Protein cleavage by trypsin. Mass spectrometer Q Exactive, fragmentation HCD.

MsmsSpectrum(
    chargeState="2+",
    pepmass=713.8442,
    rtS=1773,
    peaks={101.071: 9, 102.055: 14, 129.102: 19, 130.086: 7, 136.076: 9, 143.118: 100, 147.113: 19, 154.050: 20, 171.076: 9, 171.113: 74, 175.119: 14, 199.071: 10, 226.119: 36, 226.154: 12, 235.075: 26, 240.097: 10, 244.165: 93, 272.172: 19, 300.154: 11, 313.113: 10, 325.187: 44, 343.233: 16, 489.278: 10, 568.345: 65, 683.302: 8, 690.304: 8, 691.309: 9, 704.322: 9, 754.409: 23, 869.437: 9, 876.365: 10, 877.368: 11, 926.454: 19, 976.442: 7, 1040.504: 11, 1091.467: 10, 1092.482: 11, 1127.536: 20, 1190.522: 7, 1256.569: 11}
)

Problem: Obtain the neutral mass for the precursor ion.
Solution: 1425.674 Da = 2 × (m/z − 1.00728).

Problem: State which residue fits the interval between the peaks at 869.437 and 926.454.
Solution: The gap is 57.017, which matches glycine (G), residue mass 57.021.

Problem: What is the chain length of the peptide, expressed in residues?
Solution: The peptide is 14 residues long.

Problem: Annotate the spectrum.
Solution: 147.113 (y1) | 244.165 (y2) | 343.233 (y3) | 568.345 (y5) | 754.409 (y7) | 869.437 (y8) | 926.454 (y9) | 1040.504 (y10) | 1127.536 (y11) | 1256.569 (y12) | 171.113 (b2) | 300.154 (b3) | 129.102 (y1-H2O) | 130.086 (y1-NH3) | 226.154 (y2-H2O) | 143.118 (a2) | 226.119 (internal-PQ) | 325.187 (internal-PQV) | 101.071 (imm. Q) | 102.055 (imm. E)

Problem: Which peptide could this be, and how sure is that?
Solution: AVESNGDGEPQVPK, secure, 99%

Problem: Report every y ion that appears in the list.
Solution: y1, y2, y3, y5, y7, y8, y9, y10, y11 and y12.

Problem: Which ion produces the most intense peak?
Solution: What appears at m/z 143.118 is a2, namely the first 2 residues (AV), charge 1+, minus CO.